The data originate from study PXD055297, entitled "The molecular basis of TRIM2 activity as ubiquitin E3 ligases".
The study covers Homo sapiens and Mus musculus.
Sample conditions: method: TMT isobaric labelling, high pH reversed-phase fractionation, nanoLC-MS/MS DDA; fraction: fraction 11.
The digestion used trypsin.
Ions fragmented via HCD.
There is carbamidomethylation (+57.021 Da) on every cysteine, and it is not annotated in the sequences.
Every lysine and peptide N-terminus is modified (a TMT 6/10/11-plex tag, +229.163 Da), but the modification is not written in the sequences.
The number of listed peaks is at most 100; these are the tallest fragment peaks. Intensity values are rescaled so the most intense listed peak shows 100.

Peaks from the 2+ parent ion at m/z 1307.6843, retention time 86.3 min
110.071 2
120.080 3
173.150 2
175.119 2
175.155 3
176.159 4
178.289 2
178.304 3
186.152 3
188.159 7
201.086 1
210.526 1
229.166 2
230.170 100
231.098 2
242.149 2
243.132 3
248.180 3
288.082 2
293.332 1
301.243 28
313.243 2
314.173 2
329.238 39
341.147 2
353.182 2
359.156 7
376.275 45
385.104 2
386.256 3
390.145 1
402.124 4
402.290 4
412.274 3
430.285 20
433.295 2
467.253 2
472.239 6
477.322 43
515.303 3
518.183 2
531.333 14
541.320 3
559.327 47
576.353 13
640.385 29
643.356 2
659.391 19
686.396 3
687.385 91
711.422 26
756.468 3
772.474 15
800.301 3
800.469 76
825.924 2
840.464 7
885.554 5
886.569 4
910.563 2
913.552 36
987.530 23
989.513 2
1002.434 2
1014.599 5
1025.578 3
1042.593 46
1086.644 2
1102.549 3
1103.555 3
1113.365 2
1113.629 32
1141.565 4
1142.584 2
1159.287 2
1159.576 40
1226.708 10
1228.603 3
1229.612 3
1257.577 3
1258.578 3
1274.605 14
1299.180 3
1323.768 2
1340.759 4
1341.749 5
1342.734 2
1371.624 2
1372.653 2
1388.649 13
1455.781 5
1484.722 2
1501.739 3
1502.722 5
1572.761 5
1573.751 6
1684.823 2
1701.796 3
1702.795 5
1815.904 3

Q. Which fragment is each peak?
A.
120.08 immonium F
201.09 int(EA)
230.17 tag ion
231.10 int(TE)
242.15 int(QL)
243.13 int(IE)
288.08 int(N(deam)GD)
301.24 a1
329.24 b1
341.15 int(TEQ-H2O)
359.16 int(TEQ)
376.28 y1
402.12 int(NN(deam)GD)
402.29 a2
412.27 b2-H2O
430.29 b2
472.24 int(TEQL)
477.32 y2
531.33 a3
541.32 b3-H2O
559.33 b3
640.39 y3
659.39 a4
687.39 b4
711.42 y4
772.47 a5
800.47 b5
840.46 y5
885.55 a6
913.55 b6
987.53 y6
1014.60 a7
1025.58 b7-NH3
1042.59 b7
1102.55 y7
1103.56 y7 isotope
1113.63 b8
1141.57 y8-H2O
1159.58 y8
1226.71 b9
1257.58 y9-NH3
1258.58 y9-NH3 isotope
1274.61 y9
1299.18 prec-NH3(2+)
1340.76 b10
1371.62 y10-NH3
1388.65 y10
1455.78 b11
1501.74 y11
1572.76 y12
1573.75 y12 isotope
1701.80 y13

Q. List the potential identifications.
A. VTEQLIEAINN(deam)GDFEAYTK
Confidence in the match: 0.99

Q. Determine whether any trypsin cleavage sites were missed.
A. Zero.